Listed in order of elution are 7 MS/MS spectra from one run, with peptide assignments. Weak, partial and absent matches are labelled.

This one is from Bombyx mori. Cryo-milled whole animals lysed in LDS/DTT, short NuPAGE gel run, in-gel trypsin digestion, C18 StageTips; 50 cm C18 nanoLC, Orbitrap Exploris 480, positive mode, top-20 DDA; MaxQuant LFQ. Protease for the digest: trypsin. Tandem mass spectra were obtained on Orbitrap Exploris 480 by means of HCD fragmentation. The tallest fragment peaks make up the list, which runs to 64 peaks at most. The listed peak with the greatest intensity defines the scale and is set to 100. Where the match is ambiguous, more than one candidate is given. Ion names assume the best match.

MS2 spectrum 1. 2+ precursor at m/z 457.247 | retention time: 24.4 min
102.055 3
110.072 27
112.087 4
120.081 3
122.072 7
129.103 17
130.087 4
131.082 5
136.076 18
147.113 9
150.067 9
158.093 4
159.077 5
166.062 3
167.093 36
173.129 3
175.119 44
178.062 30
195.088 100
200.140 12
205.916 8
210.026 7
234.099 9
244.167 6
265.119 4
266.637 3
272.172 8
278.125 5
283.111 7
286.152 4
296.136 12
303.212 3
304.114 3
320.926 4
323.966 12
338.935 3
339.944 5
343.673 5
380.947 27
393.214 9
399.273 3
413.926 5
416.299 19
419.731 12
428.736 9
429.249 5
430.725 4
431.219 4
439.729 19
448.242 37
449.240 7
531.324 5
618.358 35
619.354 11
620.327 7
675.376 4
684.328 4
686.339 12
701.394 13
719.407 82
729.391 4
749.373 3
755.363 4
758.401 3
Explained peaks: y1 +R at 175.12 | y2 +K at 303.21 | y3 +L at 416.30 | y4 +D at 531.32 | y5 +S at 618.36 | y6 +T at 719.41 | y7(2+) +H at 428.74 | b2 +GH at 195.09 | b3 +T at 296.14 | y1-17 at 158.09 | y3-17 at 399.27 | y6-18 at 701.39 | y7-18(2+) at 419.73 | b3-18 at 278.13 | a2 at 167.09 | parent-18(2+) at 448.24 | internal-TSD at 304.11 | immonium H at 110.07 | immonium R-17 at 112.09
Plausible peptides:
1. GHTSDLKR [high, 99%]
PTMs: none; Calculated mass: 912.4777 Da; Backbone bonds with an ion: 7 of 7; Protein match: Ferritin (732949, Q1HQ02); Species: Bombyx mori; Termini: one end was not made by the enzyme

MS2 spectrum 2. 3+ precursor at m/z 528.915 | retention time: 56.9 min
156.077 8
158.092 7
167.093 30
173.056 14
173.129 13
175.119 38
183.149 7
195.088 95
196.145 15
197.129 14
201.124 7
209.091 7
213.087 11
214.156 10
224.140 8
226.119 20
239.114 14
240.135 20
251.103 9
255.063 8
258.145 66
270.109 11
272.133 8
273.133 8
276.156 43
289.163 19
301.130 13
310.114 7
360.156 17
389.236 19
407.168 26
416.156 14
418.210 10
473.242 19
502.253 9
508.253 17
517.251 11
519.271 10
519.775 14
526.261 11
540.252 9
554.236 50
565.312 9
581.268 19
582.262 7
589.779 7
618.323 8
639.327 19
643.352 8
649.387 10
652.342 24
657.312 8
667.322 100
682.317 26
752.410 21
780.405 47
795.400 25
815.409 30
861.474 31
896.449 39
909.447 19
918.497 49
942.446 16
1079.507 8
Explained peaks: y1 +R at 175.12 | y2 +N at 289.16 | y4 +YE at 581.27 | y5 +T at 682.32 | y6 +L at 795.40 | y7 +T at 896.45 | b2 +DG at 173.06 | y1-17 at 158.09 | y2-17 at 272.13 | y8-18(2+) at 508.25 | y9-18(2+) at 589.78
Plausible peptides:
1. DGVDYHTLTYENR via the M+2 peak [high, 99%]
PTMs: none; Calculated mass: 1581.7059 Da; Backbone bonds with an ion: 7 of 12

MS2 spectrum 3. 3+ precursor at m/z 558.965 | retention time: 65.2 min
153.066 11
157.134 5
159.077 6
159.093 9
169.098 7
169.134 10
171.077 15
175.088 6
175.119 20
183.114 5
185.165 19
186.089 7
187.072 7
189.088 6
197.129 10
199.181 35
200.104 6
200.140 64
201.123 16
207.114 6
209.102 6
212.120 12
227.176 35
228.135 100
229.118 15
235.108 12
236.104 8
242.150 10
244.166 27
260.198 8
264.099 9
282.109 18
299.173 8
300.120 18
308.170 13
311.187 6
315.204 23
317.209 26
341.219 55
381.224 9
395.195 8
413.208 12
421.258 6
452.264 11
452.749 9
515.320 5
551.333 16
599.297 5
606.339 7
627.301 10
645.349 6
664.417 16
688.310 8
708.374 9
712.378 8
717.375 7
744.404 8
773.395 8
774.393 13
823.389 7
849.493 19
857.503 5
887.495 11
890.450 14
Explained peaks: y2 +PK at 244.17 | y3 +H at 381.22 | y4 +A at 452.26 | y5 +V at 551.33 | y6 +I at 664.42 | y8 +GQ at 849.49 | b2 +(ac)-EQ at 300.12 | b3 +L at 413.21 | b5 +VD at 627.30 | b2-18 at 282.11 | b3-18 at 395.20
Plausible peptides:
1. (ac)-EQLVDAQGQIVAHPK [medium, 80%]

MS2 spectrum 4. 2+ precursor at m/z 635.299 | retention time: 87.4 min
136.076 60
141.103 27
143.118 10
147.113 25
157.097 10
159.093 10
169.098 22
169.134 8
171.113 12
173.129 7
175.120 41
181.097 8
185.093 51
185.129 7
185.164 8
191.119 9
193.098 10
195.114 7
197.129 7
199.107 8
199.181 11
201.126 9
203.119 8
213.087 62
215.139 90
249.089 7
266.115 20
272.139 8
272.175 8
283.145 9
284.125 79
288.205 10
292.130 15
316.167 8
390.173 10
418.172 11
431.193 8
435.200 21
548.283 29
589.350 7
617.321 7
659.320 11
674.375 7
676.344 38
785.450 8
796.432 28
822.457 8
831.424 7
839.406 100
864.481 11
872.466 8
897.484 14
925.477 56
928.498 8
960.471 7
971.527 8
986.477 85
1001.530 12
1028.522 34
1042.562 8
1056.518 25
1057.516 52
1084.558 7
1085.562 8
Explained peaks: y1 +R at 175.12 | y2 +N(-nh3) at 272.14 | y3 +Y at 435.20 | y4 +L at 548.28 | y5 +Q at 676.34 | y6 +Y at 839.41 | y7 +F at 986.48 | y8 +A at 1057.52 | b2 +DP at 213.09 | b3 +A at 284.13 | b4 +F at 431.19 | y3-17 at 418.17 | y5-17 at 659.32 | b3-18 at 266.12 | a2 at 185.09 | internal-PA-28 at 141.10 | internal-PA at 169.10 | internal-YQ at 292.13 | internal-PAF at 316.17 | immonium Y at 136.08
Plausible peptides:
1. DPAFYQLYN(-nh3)R [medium, 75%]

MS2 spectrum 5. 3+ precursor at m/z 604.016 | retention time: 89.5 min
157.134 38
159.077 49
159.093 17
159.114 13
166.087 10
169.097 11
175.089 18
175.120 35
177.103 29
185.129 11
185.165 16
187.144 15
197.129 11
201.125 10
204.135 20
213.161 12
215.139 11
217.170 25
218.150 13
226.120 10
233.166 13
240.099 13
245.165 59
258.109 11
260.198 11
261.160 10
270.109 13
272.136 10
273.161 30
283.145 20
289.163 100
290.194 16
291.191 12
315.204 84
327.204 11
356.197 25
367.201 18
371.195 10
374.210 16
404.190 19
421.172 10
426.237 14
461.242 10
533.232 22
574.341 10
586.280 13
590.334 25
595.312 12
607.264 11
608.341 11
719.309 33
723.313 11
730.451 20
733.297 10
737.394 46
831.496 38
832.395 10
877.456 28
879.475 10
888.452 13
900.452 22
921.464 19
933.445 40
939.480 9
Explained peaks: y2 +IK at 260.20 | y3(2+) +I at 187.14 | y5(2+) +QQ at 315.20 | y6 +T at 730.45 | y7 +T at 831.50 | b2 +AI at 185.13 | b5 +NKF at 574.34 | b8 +FAS at 879.48 | a2 at 157.13
Plausible peptides:
1. AINKFFASVTTQQIIK via the M+1 peak [high, 99%]
PTMs: none; Calculated mass: 1808.0196 Da; Backbone bonds with an ion: 8 of 15; Protein match: Juvenile hormone binding protein (brP2095, Q402D4); Species: Bombyx mori

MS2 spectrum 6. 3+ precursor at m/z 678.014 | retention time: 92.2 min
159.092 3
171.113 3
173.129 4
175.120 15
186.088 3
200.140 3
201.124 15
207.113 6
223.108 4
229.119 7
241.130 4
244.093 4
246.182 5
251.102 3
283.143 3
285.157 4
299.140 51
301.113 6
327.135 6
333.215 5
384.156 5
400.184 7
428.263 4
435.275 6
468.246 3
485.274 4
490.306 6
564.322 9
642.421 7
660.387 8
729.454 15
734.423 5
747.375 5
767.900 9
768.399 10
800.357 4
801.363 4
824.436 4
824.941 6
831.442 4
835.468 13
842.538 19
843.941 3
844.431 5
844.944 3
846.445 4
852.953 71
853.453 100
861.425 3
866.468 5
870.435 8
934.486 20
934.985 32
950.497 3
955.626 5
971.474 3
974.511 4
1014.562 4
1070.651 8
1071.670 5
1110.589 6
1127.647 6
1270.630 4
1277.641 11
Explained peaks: y1 +R at 175.12 | y3 +FL at 435.28 | y4 +E at 564.32 | y6 +GL at 734.42 | y7 +T at 835.47 | y8 +D at 950.50 | y11 +PTE at 1277.64 | y13(2+) +TR at 767.90 | y14(2+) +L at 824.44 | y15(2+) +G at 852.95 | y16(2+) +Y at 934.49 | b2 +YY at 327.14 | b3 +G at 384.16 | y15-18(2+) at 843.94 | y15-17(2+) at 844.43 | a2 at 299.14 | internal-GLTR at 428.26 | y13(2+) M+1 at 768.40 | y14(2+) M+1 at 824.94 | y15(2+) M+1 at 853.45 | y16(2+) M+1 at 934.99
Plausible peptides:
1. YYGLTRPTEDTGLEFLR via the M+1 peak [high, 99%]
PTMs: none; Calculated mass: 2030.0109 Da; Backbone bonds with an ion: 11 of 16

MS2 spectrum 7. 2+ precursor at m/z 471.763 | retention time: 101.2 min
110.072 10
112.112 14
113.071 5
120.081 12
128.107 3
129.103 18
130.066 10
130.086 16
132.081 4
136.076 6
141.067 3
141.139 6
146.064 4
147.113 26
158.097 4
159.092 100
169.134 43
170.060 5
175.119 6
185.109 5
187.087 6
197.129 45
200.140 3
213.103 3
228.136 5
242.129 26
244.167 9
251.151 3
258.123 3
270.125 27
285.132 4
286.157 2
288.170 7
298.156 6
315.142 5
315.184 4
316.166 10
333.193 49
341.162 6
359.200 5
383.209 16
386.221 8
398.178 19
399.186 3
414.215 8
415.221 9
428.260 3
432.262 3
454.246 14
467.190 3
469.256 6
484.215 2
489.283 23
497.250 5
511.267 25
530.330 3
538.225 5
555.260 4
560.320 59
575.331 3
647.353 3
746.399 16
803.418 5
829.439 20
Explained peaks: y1 +K at 147.11 | y2 +W at 333.19 | y3 +V at 432.26 | y4 +G at 489.28 | y5 +A at 560.32 | y6 +W at 746.40 | y7 +G at 803.42 | b2 +(+26)-LG at 197.13 | b3 +W at 383.21 | b4 +A at 454.25 | b5 +G at 511.27 | y1-18 at 129.10 | y1-17 at 130.09 | y2-18 at 315.18 | y2-17 at 316.17 | a1 at 112.11 | a2 at 169.13 | internal-AGV at 228.14 | internal-WA at 258.12 | internal-VW at 286.16 | internal-WAGV at 414.22 | immonium W at 159.09
Plausible peptides:
1. (+26)-LGWAGVWK [fairly high, 85%]
PTMs: an acetaldehyde adduct on the N-terminus; Calculated mass: 941.5123 Da; Backbone bonds with an ion: 7 of 7; Protein match: Phosphate carrier protein, mitochondrial (733022, Q1HPL2); Species: Bombyx mori